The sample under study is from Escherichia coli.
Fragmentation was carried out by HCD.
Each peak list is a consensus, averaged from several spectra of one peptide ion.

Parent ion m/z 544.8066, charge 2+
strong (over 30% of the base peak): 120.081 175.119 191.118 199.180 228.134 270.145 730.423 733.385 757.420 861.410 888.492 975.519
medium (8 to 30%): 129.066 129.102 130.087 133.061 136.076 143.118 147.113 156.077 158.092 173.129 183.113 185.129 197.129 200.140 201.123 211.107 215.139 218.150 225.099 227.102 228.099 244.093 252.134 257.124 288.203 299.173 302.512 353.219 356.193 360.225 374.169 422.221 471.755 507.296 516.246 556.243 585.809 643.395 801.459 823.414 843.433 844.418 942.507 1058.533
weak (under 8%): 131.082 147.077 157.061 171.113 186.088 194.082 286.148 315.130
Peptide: ISSASVGAIQR
Est. probability: 99%
Next best: n/a
Molecular formula: C45H81N15O16; Monoisotopic mass: 1087.5986 Da; Bonds covered: 6 of 10; Species: Escherichia coli
Peak assignments:
228.134,VGA internal
175.119,y1
975.519,y10
888.492,y9
730.423,y7
270.145,b3-18
173.129,a2
643.395,y6
201.123,b2
801.459,y8
183.113,b2-18
158.092,y1-17
286.148,y2-17